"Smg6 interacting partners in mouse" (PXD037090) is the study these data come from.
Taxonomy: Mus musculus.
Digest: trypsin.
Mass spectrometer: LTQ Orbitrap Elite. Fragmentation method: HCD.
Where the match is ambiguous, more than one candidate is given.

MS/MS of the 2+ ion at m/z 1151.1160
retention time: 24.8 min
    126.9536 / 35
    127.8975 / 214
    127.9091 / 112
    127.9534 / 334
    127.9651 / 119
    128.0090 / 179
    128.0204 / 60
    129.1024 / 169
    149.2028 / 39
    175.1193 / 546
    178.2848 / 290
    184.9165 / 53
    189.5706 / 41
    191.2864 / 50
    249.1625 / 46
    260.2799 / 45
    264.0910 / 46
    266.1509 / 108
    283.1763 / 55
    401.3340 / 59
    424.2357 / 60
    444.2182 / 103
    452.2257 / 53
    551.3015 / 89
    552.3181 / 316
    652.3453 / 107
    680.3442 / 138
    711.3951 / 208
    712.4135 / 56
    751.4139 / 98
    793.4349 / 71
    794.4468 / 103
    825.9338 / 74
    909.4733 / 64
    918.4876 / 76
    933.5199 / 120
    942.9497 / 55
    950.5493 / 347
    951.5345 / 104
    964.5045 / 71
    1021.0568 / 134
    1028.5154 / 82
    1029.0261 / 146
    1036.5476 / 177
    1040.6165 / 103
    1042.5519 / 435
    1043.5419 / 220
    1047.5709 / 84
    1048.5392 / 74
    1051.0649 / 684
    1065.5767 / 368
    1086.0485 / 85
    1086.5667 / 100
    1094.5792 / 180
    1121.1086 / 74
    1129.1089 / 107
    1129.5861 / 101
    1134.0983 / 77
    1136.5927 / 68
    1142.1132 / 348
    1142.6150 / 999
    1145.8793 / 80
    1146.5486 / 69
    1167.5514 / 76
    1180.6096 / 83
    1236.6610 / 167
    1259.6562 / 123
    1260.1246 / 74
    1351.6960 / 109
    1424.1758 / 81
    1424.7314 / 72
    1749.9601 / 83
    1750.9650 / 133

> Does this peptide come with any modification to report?
No reportable modification.

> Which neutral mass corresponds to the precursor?
2300.217 Da, which is the difference m/z − 1.00728 multiplied by 2.

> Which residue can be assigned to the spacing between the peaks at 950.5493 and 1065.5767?
Here the gap is 115.0274, a match for aspartate (D) with its residue mass of 115.0269.

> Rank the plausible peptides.
ISPPAWVELKDDRIETYIR
Confidence: confident, 99%

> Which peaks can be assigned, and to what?
1142.6150 precursor-NH3++; 1051.0649 y_17++; 175.1193 y_1+; 1042.5519 y_17-NH3++; 1065.5767 y_8+; 1142.1132 precursor-H2O++; 950.5493 y_7+; 552.3181 y_4+; 711.3951 y_11++; 1094.5792 y_18++; 1236.6610 b_11+; 680.3442 int(PPAWVE); 933.5199 y_7-NH3+; 1351.6960 b_12+; 266.1509 int(PPA); 652.3453 b_6+; 794.4468 y_6+; 751.4139 b_7+; 551.3015 int(PPAWV); 1047.5709 y_8-H2O+; 1180.6096 y_9+; 918.4876 y_14++; 1048.5392 y_8-NH3+; 909.4733 y_14-H2O++

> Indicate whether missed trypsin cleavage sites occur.
Total missed: 2 (after K10 and R13).

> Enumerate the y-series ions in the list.
y1, y4, y6, y7, y8, y9, y11, y14, y17 and y18.

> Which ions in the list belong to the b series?
b6, b7, b11 and b12.

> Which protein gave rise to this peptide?
Piwi-like protein 2 (Piwil2, Q8CDG1), residues 634 to 652.